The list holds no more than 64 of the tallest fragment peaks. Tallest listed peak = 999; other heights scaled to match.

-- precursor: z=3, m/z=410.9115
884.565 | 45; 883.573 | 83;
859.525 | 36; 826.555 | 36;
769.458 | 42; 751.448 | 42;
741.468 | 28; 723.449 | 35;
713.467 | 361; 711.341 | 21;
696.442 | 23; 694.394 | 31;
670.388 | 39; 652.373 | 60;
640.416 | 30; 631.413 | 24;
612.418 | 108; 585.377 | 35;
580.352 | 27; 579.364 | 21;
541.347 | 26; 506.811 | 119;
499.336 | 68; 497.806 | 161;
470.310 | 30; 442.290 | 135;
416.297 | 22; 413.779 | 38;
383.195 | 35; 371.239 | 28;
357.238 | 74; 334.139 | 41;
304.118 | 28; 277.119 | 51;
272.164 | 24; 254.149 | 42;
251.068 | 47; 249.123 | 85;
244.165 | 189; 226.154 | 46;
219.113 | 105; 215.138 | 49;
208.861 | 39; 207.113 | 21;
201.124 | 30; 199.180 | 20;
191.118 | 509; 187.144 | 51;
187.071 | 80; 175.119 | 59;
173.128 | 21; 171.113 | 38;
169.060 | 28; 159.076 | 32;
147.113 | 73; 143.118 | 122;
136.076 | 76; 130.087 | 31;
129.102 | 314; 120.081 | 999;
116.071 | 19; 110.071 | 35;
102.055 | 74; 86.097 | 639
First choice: AFEGITLRVPK
Chance of being right: 99%
Modifications: none | Chemical formula: C57H95N15O15 | Precursor mass error: -0.4 ppm | Backbone bonds with an ion: 8 of 10 | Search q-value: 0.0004 | Observed mass: 1229.713 Da | Residues whose order the peaks leave open: A1-F2, R8-V9
Annotation:
120.08: imm F
86.10: imm L/I
191.12: a2
713.47: y6
129.10: y1-H2O
244.17: y2
497.81: y9-H2O 2+
442.29: y8 2+
143.12: int. GI-CO
506.81: y9 2+
612.42: y5
219.11: b2
249.12: int. FE-CO
883.57: y8
187.07: int. EG
102.06: imm E
357.24: y6 2+
147.11: y1
499.34: y4
277.12: int. FE
187.14: int. IT-CO
215.14: int. IT
226.15: y2-H2O
334.14: int. FEG
413.78: y7 2+
171.11: int. GI
826.56: y7
159.08: int. EG-CO
130.09: y1-NH3
470.31: int. TLRV
169.06: int. EG-H2O
371.24: int. TLR
696.44: y6-NH3

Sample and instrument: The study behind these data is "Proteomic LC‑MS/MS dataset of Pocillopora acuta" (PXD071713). Sample organism: Pocillopora acuta. Sample details: material: whole larvae (pool of 10); time: planula larva. Digestion enzyme: trypsin. Mass spectrometer Q Exactive HF, fragmentation HCD.